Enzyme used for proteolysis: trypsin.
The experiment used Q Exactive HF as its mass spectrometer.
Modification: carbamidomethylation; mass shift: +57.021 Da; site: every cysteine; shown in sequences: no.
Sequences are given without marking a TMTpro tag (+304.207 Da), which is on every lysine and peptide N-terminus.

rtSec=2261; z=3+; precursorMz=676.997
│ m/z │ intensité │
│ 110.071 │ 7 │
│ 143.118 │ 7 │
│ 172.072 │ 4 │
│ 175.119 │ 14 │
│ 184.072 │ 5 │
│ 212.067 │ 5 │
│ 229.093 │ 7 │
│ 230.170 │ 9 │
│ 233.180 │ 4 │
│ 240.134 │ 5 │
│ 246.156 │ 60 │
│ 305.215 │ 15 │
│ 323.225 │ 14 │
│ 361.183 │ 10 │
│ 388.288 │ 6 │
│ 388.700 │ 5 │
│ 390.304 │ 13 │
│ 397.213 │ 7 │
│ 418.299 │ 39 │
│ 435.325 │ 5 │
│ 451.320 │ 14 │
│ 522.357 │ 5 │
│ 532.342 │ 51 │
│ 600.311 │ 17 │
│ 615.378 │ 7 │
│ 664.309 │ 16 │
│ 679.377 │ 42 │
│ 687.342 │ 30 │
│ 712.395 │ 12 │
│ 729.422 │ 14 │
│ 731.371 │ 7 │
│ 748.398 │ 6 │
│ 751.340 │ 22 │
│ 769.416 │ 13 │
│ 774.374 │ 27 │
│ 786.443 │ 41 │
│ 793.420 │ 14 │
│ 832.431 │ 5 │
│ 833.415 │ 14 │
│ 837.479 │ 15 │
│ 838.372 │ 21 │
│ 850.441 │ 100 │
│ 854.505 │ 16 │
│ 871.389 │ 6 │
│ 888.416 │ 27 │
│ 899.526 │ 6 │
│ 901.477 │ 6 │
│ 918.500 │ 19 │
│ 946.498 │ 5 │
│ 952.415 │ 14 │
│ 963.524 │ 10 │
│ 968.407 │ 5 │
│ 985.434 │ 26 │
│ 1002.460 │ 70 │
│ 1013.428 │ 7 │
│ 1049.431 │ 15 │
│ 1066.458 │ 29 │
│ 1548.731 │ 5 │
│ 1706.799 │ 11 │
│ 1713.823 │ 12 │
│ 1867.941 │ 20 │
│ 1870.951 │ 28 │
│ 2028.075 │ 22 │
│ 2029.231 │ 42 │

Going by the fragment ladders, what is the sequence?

Neutral mass 2027.969 Da (precursor m/z 676.997, 3+).

y series | from C-terminus | start H2O + H+ (19.018):
y1 175.119: +156.101 = R
y2 246.156: +71.037 = A
y3 361.183: +115.027 = D
y? 664.309: +303.126 = a gap, perhaps M(+15.99) + R
y? 751.340: +87.031 = S
y? 838.372: +87.032 = S
y? 952.415: +114.043 = N
y? 1066.458: +114.043 = N
From the last y ion up to MH+: 962.52 = residues left unassigned

The b ions, taken from the N-terminus, build up from a proton (1.007):
b1 418.299: +417.292 = L/I with the terminal +304.21
b2 532.342: +114.043 = N
b3 679.377: +147.035 = M(+15.99)
b4 793.420: +114.043 = N
b5 850.441: +57.021 = G
b6 963.524: +113.083 = L/I

So far the sequence reads LNM[+15.9949]NGLNNSS{303.126}DAR, with masses in place of the unread parts. Read L as L or I.

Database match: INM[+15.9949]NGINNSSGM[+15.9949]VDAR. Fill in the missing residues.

GM[+15.9949]V weighs 303.125, for the gap of 303.126.
The peptide's calculated mass is 2027.969 Da.

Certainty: 99%
Identified fragments:
y1: 175.119
y2: 246.156
y3: 361.183
y6: 664.309
y7: 751.340
y8: 838.372
y9: 952.415
y10: 1066.458
b1: 418.299
b2: 532.342
b3: 679.377
b4: 793.420
b5: 850.441
b6: 963.524
y6-CH4SO: 600.311
y7-CH4SO: 687.342
y8-CH4SO: 774.374
y9-CH4SO: 888.416
y10-CH4SO: 1002.460
y10-NH3: 1049.431
b3-CH4SO: 615.378
b4-CH4SO: 729.422
b5-CH4SO: 786.443
b5-H2O: 832.431
b5-NH3: 833.415
b6-CH4SO: 899.526
b6-NH3: 946.498
a1: 390.304
NG internal: 172.072
NN internal: 229.093
whole tag: 305.215